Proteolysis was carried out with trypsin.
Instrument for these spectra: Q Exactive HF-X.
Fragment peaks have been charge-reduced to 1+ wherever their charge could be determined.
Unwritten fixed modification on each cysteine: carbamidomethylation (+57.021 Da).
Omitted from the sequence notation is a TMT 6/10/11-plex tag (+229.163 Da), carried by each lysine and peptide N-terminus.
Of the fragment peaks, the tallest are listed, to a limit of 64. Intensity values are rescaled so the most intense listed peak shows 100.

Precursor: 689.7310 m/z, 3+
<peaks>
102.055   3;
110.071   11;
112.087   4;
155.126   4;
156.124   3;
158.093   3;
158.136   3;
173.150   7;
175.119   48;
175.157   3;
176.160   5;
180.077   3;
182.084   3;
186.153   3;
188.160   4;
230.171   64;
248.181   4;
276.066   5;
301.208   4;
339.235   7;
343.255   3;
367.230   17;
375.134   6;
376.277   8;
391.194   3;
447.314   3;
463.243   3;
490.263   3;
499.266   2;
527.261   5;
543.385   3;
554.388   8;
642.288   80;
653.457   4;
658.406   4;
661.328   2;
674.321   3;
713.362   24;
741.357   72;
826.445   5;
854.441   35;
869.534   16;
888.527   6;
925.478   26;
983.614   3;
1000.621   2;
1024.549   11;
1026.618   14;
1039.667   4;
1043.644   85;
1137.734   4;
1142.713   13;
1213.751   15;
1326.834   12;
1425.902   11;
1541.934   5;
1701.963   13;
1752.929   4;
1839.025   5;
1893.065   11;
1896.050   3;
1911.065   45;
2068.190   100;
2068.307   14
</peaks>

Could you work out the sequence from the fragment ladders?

Precursor m/z 689.7310, charge 3+, neutral mass 2066.171 Da.

y series, read from the C-terminus, starting from water plus a proton (19.018):
y1 175.119: +156.101 = R
y3 391.194: +216.075 = a gap that may be D + T, or E + S (this step gives no order)
y4 490.263: +99.069 = V
y? 1043.644: +553.381 = a stretch that the mass alone does not identify
y? 1142.713: +99.069 = V
y? 1213.751: +71.038 = A
y? 1326.834: +113.083 = L/I
y? 1425.902: +99.068 = V
End of the y ladder to MH+: 641.28 = a stretch that the mass alone does not identify

Beginning at a proton (1.007), read the b ions from the N-terminus:
b1 367.230: +366.223 = H with the terminal +229.16
b2 527.261: +160.031 = C(+57.02)
b3 642.288: +115.027 = D
b4 741.357: +99.069 = V
b5 854.441: +113.084 = L/I
b6 925.478: +71.037 = A
b7 1024.549: +99.071 = V
b? 1893.065: +868.516 = a stretch that the mass alone does not identify
Between the last b ion and the whole peptide (MH+ - H2O): 156.10 = R

These singly charged ions give only part of the sequence: HCDVLAV[553.381 Da]V[216.075 Da]R. L stands for leucine or isoleucine, which have the same mass.

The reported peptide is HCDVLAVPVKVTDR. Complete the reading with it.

553.381: PVK(tmt), 553.379 by calculation
216.075: TD, 216.075 by calculation
Total: 2066.171 Da calculated, 2066.171 Da from the precursor.

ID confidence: 99%
Peak assignments:
imm(H): 110.071
imm(R-NH3): 112.087
y(1)-NH3: 158.093
y(1): 175.119
cleaved tag: 230.171
int(CD): 276.066
a(1): 339.235
b(1): 367.230
int(CDV): 375.134
y(3): 391.194
b(6) 2+: 463.243
y(4): 490.263
a(2): 499.266
b(2): 527.261
int(PVK): 554.388
b(3): 642.288
int(VPVK): 653.457
a(4): 713.362
b(4): 741.357
a(5): 826.445
b(5): 854.441
int(PVKVTD): 869.534
b(6): 925.478
b(7): 1024.549
y(7)-NH3: 1026.618
y(7): 1043.644
y(8): 1142.713
y(9): 1213.751
y(10): 1326.834
y(11): 1425.902
b(13): 1893.065